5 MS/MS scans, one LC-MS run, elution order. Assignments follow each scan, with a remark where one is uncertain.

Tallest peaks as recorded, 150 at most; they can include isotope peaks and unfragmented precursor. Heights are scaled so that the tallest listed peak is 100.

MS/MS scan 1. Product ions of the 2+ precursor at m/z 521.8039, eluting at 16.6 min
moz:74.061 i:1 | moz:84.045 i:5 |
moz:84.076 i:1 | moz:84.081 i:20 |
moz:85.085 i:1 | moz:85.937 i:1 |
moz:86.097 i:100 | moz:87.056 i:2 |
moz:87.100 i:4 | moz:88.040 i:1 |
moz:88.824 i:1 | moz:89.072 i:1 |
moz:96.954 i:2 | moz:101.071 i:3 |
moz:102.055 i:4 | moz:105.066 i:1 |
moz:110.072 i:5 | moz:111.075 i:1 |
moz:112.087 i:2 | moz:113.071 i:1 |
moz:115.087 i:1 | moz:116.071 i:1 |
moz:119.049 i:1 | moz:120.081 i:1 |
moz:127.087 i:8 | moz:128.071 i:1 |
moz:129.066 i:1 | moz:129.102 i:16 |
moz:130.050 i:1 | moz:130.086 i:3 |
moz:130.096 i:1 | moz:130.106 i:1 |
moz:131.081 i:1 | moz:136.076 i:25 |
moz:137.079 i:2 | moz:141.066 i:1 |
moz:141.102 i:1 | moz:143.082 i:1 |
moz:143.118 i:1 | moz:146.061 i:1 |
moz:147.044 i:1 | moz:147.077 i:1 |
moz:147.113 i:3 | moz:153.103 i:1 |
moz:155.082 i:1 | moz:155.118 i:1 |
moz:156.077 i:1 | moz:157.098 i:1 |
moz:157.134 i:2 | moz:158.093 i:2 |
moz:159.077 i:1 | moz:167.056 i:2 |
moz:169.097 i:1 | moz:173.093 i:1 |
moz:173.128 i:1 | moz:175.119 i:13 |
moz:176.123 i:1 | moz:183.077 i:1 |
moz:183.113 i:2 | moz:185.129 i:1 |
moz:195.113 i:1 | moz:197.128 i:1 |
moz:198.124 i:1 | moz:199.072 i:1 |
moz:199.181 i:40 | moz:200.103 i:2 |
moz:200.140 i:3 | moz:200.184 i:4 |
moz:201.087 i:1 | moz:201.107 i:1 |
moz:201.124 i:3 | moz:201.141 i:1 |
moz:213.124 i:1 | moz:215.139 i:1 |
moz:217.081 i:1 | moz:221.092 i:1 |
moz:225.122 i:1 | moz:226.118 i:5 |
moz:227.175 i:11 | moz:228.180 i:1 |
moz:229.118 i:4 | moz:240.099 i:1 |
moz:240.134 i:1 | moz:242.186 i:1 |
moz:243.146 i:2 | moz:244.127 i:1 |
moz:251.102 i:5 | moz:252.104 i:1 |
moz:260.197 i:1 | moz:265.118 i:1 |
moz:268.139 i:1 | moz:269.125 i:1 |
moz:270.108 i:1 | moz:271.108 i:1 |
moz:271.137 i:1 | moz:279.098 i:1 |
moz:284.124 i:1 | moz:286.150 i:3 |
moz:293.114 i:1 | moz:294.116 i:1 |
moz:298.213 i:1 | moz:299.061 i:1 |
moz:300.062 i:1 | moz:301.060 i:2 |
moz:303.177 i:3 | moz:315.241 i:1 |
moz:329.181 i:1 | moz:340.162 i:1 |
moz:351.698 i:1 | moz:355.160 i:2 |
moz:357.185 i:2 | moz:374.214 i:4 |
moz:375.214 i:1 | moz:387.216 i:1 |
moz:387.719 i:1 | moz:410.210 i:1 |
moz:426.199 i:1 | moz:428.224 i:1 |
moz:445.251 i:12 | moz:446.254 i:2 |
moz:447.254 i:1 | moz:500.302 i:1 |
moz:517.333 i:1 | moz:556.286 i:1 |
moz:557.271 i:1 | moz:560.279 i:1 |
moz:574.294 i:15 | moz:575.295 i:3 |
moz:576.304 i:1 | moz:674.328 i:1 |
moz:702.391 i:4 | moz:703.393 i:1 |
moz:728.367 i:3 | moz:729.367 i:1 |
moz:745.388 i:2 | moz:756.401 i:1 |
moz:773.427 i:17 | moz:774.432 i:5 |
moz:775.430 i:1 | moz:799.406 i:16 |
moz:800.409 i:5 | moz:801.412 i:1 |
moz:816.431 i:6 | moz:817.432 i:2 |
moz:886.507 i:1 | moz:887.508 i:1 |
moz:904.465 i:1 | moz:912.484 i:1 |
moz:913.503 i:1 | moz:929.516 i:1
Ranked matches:
- LLAK[Carbamyl]EAAQR (possible)
- LIAK[Carbamyl]EAAQR (possible)
- [Carbamyl]-LLAKEAAQR (unlikely)
Explained peaks (top candidate): immonium E-H2O = 84.045 | immonium L/I = 86.097 | immonium L/I isotope = 87.100 | immonium Q = 101.071 | immonium E = 102.055 | immonium R-NH3 = 112.087 | internal-AA-CO = 115.087 | internal-AA = 143.082 | internal-LA-CO = 157.134 | y1-NH3 = 158.093 | internal-EA-CO = 173.093 | y1 = 175.119 | y1 isotope = 176.123 | internal-EA-H2O = 183.077 | internal-LA = 185.129 | a2 = 199.181 | internal-AQ = 200.103 | a2 isotope = 200.184 | internal-EA = 201.087 | b2 = 227.175 | b2 isotope = 228.180 | internal-AK[Carbamyl] = 243.146 | internal-AAQ = 271.137 | y2-NH3 = 286.150 | b3 = 298.213 | y2 = 303.177 | y3-NH3 = 357.185 | y3 = 374.214 | y4-NH3 = 428.224 | y4 = 445.251 | y4 isotope = 446.254 | y4 2nd isotope = 447.254 | y5-H2O = 556.286 | y5-NH3 = 557.271 | y5 = 574.294 | y5 isotope = 575.295 | y5 2nd isotope = 576.304 | y6-NH3 = 728.367 | y6-NH3 isotope = 729.367 | y6 = 745.388 | y7-NH3 = 799.406 | y7-NH3 isotope = 800.409 | y7-NH3 2nd isotope = 801.412 | y7 = 816.431 | y7 isotope = 817.432 | y8-NH3 = 912.484 | y8 = 929.516

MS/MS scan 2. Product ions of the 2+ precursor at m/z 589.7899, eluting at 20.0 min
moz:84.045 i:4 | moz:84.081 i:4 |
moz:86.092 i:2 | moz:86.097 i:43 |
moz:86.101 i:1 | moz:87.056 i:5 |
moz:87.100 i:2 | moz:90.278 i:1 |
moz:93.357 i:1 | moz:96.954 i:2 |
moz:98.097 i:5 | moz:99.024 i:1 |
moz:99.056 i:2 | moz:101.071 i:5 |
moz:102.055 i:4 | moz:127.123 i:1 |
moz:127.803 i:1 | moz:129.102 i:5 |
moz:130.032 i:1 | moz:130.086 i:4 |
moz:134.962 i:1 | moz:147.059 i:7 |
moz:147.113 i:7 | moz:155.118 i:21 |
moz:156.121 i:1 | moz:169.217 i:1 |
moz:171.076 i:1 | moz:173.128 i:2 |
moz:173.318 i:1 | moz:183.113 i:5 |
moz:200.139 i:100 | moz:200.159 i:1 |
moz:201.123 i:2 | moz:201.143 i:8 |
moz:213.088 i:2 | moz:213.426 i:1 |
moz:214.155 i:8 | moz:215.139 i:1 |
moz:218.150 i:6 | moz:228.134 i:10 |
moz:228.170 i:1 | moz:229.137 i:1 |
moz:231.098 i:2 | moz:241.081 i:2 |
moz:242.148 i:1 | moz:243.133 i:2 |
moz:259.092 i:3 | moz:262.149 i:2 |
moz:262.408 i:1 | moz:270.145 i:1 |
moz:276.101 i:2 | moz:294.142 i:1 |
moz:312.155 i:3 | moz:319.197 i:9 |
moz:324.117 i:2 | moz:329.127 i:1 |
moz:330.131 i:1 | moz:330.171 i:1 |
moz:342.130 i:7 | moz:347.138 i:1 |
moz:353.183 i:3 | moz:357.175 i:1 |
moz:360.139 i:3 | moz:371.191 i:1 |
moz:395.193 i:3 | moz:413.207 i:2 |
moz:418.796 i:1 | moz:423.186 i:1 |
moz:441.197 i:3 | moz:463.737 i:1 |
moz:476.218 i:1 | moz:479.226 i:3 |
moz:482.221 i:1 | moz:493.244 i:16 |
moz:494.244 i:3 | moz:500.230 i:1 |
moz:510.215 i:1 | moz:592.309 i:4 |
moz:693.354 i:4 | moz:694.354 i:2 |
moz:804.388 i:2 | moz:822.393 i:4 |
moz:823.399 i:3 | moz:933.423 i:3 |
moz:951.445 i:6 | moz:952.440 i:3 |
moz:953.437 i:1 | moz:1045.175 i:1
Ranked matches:
- QLDETVVSC[Carbamidomethyl]K (probable)
Modifications: carbamidomethylation on C9
Monoisotopic mass: 1177.5649 Da
Mass error: +0.3 ppm
Backbone bonds with an ion: 6 of 9
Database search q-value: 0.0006
Order not shown by the fragments: Q1-L2, V7-C9
Explained peaks: immonium E-H2O = 84.045 | immonium K-NH3 = 84.081 | immonium L/I = 86.097 | immonium L/I isotope = 87.100 | a1 = 101.071 | immonium E = 102.055 | y1-H2O = 129.102 | y1-NH3 = 130.086 | y1 = 147.113 | a2 = 214.155 | b2 = 242.148 | internal-VSC[Carbamidomethyl]-H2O = 329.127 | internal-VSC[Carbamidomethyl] = 347.138 | b3 = 357.175 | y4-NH3 = 476.218 | y4 = 493.244 | y4 isotope = 494.244 | y5 = 592.309 | y6 = 693.354 | y6 isotope = 694.354 | y7-H2O = 804.388 | y7 = 822.393 | y7 isotope = 823.399

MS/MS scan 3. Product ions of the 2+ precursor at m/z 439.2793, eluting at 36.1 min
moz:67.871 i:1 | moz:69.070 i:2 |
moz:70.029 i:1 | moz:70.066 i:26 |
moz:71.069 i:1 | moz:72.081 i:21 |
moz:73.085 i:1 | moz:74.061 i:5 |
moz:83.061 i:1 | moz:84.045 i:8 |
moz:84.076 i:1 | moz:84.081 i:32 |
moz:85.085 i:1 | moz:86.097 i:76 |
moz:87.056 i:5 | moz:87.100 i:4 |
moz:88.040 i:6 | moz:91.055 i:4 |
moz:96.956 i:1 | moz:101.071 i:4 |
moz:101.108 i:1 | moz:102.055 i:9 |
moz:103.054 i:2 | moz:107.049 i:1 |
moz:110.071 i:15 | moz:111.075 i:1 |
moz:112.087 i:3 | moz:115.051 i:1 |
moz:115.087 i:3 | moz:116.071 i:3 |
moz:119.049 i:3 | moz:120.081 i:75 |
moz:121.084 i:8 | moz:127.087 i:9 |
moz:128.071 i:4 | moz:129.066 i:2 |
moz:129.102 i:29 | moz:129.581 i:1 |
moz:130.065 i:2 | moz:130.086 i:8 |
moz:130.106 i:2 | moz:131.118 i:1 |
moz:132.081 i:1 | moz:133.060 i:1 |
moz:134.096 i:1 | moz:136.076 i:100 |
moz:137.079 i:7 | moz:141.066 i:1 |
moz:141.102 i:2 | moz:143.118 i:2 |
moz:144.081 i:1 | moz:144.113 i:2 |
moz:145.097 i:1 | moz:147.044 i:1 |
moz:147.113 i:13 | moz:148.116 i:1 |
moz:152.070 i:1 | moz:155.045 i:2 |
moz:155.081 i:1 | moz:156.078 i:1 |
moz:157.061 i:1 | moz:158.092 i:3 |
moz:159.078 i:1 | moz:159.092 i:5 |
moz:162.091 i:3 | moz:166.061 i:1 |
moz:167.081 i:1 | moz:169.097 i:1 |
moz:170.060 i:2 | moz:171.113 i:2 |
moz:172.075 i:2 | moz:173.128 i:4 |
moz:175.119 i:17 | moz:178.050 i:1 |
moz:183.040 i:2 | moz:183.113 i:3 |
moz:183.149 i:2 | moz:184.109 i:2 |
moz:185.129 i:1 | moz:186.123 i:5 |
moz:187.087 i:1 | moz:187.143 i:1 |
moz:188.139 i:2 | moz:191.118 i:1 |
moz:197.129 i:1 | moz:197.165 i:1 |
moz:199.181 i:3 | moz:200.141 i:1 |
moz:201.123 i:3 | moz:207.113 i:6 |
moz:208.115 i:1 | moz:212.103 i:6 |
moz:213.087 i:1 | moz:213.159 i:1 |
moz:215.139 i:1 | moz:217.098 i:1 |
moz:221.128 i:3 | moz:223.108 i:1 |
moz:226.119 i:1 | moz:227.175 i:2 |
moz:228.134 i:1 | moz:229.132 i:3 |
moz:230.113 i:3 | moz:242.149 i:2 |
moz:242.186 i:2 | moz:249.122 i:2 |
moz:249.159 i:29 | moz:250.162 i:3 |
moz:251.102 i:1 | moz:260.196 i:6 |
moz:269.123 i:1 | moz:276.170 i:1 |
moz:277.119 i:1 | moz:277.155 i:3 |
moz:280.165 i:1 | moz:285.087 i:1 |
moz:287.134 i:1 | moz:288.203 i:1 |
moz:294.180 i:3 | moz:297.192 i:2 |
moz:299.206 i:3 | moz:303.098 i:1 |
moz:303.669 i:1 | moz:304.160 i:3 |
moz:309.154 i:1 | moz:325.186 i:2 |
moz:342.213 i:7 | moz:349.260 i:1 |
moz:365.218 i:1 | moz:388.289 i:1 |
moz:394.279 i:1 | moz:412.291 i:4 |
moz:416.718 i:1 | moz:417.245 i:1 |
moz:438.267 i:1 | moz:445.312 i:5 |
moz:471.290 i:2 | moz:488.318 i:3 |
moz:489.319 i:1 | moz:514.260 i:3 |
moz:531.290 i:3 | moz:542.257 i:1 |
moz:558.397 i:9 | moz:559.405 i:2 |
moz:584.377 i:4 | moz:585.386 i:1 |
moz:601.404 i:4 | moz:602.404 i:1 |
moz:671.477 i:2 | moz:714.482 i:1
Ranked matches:
- YLLGK[Carbamyl]LK (likely)
Explained peaks: immonium K-NH3 = 84.081 | immonium K-NH3 isotope = 85.085 | immonium L/I = 86.097 | immonium L/I isotope = 87.100 | immonium K = 101.108 | y1-H2O = 129.102 | y1-NH3 = 130.086 | immonium Y = 136.076 | immonium Y isotope = 137.079 | y1 = 147.113 | y1 isotope = 148.116 | y2-H2O = 242.186 | a2 = 249.159 | a2 isotope = 250.162 | y2 = 260.196 | b2 = 277.155 | internal-LGK[Carbamyl] = 342.213 | y4-NH3 = 471.290 | y4 = 488.318 | y4 isotope = 489.319 | y5-NH3 = 584.377 | y5 = 601.404 | y5 isotope = 602.404 | y6 = 714.482

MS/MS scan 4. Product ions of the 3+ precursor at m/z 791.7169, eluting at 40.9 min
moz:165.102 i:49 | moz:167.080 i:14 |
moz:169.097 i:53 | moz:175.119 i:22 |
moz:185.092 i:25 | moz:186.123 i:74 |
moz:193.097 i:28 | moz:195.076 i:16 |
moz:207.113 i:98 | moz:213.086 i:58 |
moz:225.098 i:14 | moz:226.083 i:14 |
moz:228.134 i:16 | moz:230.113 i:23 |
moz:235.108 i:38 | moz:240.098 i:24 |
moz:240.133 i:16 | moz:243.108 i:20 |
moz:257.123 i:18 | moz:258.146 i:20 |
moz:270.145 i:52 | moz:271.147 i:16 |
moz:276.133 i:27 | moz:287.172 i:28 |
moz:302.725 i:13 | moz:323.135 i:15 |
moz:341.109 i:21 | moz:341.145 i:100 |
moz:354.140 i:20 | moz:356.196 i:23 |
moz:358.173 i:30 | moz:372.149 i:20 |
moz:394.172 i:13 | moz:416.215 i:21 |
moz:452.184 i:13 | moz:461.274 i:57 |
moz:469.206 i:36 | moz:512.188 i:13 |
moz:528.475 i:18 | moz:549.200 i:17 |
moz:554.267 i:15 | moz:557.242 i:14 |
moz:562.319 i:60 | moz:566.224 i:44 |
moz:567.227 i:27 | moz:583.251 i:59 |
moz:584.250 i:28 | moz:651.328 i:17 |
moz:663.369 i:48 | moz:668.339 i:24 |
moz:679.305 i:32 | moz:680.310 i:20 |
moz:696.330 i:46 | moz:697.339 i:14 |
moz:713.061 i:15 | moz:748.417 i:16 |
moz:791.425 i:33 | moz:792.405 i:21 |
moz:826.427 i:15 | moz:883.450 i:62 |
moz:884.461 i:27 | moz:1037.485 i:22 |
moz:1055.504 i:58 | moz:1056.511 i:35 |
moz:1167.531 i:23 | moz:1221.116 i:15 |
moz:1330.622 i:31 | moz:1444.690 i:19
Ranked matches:
- FSPDQQNLIFQGDGYTTK[Carbamidomethyl]EK (unlikely)
Explained peaks: a2 = 207.113 | b2 = 235.108 | y2-H2O = 258.146 | internal-PDQ = 341.145 | internal-DQQ = 372.149 | internal-TK[Carbamidomethyl]E = 416.215 | y3 = 461.274 | internal-PDQQ = 469.206 | b5-H2O = 557.242 | y4 = 562.319 | internal-PDQQN = 583.251 | internal-PDQQN isotope = 584.250 | y5 = 663.369 | internal-PDQQNL = 696.330 | internal-PDQQNL isotope = 697.339 | y6 = 826.427 | y7 = 883.450 | y7 isotope = 884.461 | y9-H2O = 1037.485 | y9 = 1055.504 | y9 isotope = 1056.511 | y11 = 1330.622

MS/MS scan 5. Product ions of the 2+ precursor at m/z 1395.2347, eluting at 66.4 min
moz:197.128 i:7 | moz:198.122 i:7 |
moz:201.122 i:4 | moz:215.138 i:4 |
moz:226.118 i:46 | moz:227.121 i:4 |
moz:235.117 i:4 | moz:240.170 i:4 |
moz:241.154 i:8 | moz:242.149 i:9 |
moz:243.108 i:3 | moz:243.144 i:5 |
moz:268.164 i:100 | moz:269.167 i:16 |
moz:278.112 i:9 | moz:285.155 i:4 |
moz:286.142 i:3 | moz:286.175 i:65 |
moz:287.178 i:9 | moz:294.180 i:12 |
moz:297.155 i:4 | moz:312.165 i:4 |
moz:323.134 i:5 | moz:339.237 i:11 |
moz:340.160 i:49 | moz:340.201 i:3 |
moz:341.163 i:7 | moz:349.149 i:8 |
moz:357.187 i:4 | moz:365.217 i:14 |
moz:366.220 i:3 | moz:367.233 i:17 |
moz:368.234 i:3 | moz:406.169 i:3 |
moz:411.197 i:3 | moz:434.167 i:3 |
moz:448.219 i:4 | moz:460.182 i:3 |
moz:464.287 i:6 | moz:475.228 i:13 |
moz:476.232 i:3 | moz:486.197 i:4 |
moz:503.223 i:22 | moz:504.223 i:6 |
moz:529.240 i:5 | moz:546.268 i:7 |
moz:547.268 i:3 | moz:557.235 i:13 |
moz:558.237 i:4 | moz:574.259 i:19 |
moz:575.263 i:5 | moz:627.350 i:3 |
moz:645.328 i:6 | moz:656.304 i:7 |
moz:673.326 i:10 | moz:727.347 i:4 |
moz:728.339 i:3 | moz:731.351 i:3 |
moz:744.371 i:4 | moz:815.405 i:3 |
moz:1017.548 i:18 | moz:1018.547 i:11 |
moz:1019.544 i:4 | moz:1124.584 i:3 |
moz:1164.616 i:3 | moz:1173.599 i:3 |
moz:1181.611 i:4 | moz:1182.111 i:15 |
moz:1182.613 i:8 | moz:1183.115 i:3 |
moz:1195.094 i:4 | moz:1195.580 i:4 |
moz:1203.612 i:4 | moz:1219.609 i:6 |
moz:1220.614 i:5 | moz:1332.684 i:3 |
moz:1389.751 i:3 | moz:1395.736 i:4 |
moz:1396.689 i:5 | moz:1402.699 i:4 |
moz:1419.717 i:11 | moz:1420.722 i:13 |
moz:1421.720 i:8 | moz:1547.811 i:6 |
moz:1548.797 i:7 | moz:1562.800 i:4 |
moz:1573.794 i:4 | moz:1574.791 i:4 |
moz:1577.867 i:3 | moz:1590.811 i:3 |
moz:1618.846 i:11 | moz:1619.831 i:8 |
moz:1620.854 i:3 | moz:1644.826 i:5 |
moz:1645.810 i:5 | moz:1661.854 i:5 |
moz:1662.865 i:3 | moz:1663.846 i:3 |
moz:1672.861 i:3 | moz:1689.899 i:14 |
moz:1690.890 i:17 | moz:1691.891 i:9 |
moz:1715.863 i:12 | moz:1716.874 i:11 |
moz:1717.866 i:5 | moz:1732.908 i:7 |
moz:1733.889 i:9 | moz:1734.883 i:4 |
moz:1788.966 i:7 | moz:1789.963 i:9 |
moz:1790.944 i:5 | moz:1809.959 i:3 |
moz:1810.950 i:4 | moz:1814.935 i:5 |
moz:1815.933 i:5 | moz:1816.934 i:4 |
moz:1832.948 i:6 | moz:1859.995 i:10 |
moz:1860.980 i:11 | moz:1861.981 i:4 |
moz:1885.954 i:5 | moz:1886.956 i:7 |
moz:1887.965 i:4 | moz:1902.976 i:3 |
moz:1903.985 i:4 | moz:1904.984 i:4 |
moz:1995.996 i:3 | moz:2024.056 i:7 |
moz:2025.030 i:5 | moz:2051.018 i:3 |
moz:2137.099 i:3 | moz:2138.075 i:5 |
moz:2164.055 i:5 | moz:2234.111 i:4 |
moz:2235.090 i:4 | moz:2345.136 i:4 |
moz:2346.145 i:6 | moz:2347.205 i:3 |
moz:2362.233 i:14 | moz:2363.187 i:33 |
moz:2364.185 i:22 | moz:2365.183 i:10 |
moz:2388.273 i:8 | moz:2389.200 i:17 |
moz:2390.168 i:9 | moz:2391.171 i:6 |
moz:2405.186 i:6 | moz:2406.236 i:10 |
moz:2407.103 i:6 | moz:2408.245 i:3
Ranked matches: none found

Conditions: Proteolysis was carried out with trypsin. Dissociation method: HCD.